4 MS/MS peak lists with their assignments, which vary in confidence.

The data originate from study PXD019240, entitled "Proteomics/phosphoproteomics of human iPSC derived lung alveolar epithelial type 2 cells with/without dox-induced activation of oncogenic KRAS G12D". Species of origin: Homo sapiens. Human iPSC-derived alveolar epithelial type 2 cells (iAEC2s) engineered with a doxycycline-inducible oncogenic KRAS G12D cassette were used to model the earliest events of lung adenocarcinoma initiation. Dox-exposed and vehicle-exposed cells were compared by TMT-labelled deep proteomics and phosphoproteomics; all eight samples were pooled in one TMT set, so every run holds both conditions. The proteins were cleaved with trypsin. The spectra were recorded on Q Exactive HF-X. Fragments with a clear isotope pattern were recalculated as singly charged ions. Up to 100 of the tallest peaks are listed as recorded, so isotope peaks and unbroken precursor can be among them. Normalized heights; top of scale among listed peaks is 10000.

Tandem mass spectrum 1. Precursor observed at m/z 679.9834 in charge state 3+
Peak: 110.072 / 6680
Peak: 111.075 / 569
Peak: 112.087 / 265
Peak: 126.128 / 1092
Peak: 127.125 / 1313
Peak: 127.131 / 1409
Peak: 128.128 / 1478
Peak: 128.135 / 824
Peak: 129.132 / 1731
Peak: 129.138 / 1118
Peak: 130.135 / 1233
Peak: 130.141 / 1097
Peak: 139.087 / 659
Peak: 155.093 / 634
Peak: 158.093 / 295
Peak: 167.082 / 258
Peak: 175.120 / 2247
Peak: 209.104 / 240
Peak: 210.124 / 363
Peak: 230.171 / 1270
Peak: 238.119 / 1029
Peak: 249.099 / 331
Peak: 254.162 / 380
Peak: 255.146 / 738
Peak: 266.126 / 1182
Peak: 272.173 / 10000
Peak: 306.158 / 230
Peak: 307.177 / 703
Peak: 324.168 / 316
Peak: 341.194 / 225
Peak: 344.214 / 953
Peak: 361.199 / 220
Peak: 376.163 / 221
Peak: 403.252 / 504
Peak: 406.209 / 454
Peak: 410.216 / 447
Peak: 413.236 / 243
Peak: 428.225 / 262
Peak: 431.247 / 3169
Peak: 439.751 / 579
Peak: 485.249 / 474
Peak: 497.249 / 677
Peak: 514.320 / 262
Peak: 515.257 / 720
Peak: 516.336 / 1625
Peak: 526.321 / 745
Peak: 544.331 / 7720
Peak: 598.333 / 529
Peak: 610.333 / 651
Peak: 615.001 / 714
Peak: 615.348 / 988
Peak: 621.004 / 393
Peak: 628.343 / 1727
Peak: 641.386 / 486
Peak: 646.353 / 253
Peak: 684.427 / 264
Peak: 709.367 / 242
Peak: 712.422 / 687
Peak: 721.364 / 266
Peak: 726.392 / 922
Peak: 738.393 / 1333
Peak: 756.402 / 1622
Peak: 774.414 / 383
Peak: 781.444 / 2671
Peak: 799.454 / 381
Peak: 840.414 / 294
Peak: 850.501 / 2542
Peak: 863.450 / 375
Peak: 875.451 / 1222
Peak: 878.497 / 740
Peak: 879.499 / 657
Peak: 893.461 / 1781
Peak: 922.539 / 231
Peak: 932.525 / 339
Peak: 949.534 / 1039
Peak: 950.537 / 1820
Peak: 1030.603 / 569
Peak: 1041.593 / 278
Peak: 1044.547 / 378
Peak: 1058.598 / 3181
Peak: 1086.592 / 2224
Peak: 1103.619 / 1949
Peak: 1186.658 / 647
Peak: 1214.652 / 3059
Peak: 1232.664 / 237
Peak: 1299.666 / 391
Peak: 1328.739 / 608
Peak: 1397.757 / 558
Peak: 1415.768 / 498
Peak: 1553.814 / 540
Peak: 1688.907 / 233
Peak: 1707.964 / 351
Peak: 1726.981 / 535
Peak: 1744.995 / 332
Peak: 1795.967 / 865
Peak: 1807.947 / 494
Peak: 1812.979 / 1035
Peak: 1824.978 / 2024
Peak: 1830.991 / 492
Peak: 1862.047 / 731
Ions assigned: 175.120: y1 +R, 272.173: y2 +P, 344.214: b1 +(tmt)-N, 431.247: b2 +S, 544.331: b3 +L, 641.386: b4 +P, 712.422: b5 +A, 158.093: y1-NH3, 254.162: y2-H2O, 255.146: y2-NH3, 341.194: y3-H3PO4, 428.225: y4-H3PO4, 515.257: y5-H3PO4, 628.343: y6-H3PO4, 756.402: y7-H3PO4, 893.461: y8-H3PO4, 413.236: b2-H2O, 526.321: b3-H2O, 781.444: b6-H3PO4, 878.497: b7-H3PO4, 949.534: b8-H3PO4, 1086.592: b9-H3PO4, 1214.652: b10-H3PO4, 403.252: a2, 516.336: a3, 684.427: a5, 209.104: AH internal, 266.126: HQ internal, 306.158: PAH internal, 110.072: immonium H, 112.087: immonium R-NH3, 230.171: whole tag, 126.128: tag reporter, 127.125: tag reporter, 127.131: tag reporter, 128.128: tag reporter, 128.135: tag reporter, 129.132: tag reporter, 129.138: tag reporter, 130.135: tag reporter, 130.141: tag reporter, 111.075: immonium H 13C, 879.499: b7-H3PO4 13C
Matches:
1. (tmt)-NSLPAS(ph)PAHQLSSS(ph)PR: 95%
Neutral mass: 2036.928 Da

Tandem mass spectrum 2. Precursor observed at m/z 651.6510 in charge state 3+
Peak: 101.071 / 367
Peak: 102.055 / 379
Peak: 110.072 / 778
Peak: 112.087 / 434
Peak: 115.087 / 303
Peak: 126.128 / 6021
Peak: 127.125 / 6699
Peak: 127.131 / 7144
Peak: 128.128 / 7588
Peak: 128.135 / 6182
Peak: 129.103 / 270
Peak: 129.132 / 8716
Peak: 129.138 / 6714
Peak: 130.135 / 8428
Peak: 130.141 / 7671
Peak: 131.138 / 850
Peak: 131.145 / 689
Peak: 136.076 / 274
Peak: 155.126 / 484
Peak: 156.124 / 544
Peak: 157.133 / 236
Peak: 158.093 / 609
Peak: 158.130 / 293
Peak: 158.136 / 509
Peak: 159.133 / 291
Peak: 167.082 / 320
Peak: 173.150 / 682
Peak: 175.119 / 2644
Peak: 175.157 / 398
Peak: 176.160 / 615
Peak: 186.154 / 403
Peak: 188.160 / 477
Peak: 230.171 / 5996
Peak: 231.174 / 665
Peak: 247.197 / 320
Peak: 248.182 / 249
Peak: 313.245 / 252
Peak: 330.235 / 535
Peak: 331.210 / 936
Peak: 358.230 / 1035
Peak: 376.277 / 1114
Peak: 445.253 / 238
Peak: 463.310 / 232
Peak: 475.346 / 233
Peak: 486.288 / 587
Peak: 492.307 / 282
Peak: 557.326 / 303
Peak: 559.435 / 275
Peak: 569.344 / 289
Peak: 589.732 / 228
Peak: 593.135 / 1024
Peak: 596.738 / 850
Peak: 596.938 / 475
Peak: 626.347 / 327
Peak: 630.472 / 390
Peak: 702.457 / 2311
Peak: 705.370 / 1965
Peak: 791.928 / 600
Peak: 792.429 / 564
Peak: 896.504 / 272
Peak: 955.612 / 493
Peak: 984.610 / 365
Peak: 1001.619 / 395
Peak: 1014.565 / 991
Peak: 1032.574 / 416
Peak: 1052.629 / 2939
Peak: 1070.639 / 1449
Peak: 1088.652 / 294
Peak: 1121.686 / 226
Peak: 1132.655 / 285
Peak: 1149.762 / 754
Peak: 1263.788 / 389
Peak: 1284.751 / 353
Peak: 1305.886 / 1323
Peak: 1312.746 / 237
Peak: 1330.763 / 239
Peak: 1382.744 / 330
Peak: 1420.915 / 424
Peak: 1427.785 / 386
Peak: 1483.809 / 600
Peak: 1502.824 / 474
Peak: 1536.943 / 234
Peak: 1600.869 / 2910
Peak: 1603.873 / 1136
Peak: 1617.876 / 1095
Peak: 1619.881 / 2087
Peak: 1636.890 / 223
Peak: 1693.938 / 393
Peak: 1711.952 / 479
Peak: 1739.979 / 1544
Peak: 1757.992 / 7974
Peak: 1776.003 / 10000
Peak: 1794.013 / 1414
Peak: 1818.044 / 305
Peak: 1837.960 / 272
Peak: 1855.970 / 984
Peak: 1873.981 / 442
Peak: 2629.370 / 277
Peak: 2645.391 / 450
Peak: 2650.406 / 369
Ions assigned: 175.119: y1 +R, 331.210: y3 +GV, 445.253: y4 +N, 705.370: y6 +PY, 358.230: b1 +(tmt)-Q, 486.288: b2 +Q, 557.326: b3 +A, 158.093: y1-NH3, 626.347: b4-H3PO4, 492.307: b5-H3PO4 2+, 330.235: a1, 101.071: immonium Q, 112.087: immonium R-NH3, 136.076: immonium Y, 230.171: whole tag, 126.128: tag reporter, 127.125: tag reporter, 127.131: tag reporter, 128.128: tag reporter, 128.135: tag reporter, 129.132: tag reporter, 129.138: tag reporter, 130.135: tag reporter, 130.141: tag reporter, 131.138: tag reporter, 131.145: tag reporter, 231.174: whole tag 13C
Matches:
1. (tmt)-QQAS(ph)K(tmt)S(ph)PYNGVR: 80%
2. (tmt)-QQASK(tmt)S(ph)PY(ph)NGVR: 5%
Same sequence; the site is what is uncertain.
Neutral mass: 1951.931 Da

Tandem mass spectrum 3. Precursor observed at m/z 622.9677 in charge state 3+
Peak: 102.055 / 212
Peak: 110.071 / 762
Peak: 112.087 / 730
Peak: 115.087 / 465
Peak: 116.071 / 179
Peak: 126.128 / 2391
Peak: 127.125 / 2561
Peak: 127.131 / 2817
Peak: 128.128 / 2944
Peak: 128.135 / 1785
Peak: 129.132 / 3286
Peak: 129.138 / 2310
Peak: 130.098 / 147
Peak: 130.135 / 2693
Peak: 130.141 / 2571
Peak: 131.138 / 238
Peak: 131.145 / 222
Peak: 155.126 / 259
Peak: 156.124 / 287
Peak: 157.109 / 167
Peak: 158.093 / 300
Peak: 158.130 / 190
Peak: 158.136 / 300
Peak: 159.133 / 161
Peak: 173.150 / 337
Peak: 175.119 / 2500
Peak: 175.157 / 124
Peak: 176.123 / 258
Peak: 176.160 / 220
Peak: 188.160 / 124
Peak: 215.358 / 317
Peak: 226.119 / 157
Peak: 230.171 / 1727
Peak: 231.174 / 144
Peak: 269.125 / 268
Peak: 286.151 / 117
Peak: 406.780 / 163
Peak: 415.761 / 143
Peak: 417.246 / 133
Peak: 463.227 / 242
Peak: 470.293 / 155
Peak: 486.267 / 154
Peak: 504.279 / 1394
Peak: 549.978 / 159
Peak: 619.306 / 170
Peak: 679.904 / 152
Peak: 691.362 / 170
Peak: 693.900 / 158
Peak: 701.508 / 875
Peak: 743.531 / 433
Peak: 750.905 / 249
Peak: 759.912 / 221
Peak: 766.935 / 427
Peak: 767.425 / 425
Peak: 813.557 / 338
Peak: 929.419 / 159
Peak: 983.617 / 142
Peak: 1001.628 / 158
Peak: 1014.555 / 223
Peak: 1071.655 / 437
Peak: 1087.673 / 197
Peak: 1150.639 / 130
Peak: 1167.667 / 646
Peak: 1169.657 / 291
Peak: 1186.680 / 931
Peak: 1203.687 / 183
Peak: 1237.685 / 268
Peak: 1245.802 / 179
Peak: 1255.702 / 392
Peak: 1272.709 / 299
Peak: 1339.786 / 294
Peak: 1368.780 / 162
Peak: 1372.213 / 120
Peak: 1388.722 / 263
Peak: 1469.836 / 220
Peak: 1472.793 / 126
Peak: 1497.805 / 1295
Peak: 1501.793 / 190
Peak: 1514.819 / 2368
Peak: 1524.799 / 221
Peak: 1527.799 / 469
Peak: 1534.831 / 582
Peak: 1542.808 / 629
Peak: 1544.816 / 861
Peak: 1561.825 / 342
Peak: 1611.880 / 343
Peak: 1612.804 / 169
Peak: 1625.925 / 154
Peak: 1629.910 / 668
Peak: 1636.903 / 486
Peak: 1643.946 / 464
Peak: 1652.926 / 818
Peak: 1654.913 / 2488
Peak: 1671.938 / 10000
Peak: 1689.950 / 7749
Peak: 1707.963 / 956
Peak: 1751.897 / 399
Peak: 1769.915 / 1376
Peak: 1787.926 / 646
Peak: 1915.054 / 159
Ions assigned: 175.119: y1 +R, 417.246: y3 +IE, 504.279: y4 +S, 619.306: y5 +D, 743.531: b2 +(tmt)-K(tmt)R, 157.109: y1-H2O, 158.093: y1-NH3, 286.151: y2-H2O, 486.267: y4-H2O, 406.780: b3-H3PO4 2+, 983.617: b5-H3PO4, 102.055: immonium E, 112.087: immonium R-NH3, 230.171: whole tag, 126.128: tag reporter, 127.125: tag reporter, 127.131: tag reporter, 128.128: tag reporter, 128.135: tag reporter, 129.132: tag reporter, 129.138: tag reporter, 130.135: tag reporter, 130.141: tag reporter, 131.138: tag reporter, 131.145: tag reporter, 176.123: y1 13C, 231.174: whole tag 13C
Matches:
1. (tmt)-K(tmt)RS(ph)GNS(ph)DSIER: 90%
Neutral mass: 1865.881 Da

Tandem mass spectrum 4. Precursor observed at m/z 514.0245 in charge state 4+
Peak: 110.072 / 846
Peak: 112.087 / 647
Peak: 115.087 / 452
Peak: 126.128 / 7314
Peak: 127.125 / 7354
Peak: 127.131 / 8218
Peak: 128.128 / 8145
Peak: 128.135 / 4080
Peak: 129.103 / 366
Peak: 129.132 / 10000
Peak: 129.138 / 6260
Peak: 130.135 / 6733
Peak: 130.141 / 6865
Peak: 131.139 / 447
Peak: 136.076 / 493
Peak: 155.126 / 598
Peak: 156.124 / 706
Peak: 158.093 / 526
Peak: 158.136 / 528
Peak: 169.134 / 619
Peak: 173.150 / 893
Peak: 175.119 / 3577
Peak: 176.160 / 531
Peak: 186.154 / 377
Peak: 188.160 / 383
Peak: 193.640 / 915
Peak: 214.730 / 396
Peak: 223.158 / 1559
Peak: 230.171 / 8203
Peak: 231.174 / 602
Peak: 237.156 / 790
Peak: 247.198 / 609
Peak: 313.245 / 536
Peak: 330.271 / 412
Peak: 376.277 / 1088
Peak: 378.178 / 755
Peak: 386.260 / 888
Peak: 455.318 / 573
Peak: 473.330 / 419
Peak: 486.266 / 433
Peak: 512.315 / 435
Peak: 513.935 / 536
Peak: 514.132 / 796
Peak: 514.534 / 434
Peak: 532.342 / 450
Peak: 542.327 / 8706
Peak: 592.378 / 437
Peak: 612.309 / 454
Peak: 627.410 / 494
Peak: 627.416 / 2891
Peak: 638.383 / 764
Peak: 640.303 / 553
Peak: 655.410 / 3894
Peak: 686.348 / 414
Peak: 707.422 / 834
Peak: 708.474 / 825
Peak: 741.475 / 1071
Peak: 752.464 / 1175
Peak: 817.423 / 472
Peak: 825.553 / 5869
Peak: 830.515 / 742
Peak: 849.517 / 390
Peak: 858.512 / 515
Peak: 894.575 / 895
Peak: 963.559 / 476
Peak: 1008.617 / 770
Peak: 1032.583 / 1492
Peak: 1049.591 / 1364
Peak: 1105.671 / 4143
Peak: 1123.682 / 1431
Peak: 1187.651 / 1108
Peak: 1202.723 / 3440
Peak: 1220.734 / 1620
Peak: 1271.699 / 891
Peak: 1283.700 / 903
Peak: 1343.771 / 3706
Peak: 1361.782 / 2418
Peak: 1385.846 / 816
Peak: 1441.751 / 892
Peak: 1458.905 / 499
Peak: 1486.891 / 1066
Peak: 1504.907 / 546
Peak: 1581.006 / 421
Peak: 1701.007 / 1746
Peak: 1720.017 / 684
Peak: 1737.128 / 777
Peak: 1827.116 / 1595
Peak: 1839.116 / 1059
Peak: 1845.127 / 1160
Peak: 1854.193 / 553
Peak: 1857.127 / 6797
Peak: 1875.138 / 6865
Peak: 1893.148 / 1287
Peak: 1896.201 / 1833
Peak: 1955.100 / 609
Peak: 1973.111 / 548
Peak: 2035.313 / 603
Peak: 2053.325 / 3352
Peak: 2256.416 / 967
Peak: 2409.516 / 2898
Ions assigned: 175.119: y1 +R, 825.553: y5, 193.640: b1 2+ +(tmt)-R, 237.156: b2 2+ +S, 640.303: b3 +S(ph), 158.093: y1-NH3, 894.575: y6-H3PO4, 1008.617: y7-H3PO4, 1105.671: y8-H3PO4, 1202.723: y9-H3PO4, 542.327: b3-H3PO4, 655.410: b4-H3PO4, 752.464: b5-H3PO4, 849.517: b6-H3PO4, 963.559: b7-H3PO4, 612.309: a3, 112.087: immonium R-NH3, 230.171: whole tag, 126.128: tag reporter, 127.125: tag reporter, 127.131: tag reporter, 128.128: tag reporter, 128.135: tag reporter, 129.132: tag reporter, 129.138: tag reporter, 130.135: tag reporter, 130.141: tag reporter, 131.139: tag reporter, 231.174: whole tag 13C
Matches:
1. (tmt)-RSS(ph)LPPNS(ph)PK(tmt)PVR: 90%
2. (tmt)-RS(ph)SLPPNS(ph)PK(tmt)PVR: 5%
Same sequence; the site is what is uncertain.
Neutral mass: 2052.069 Da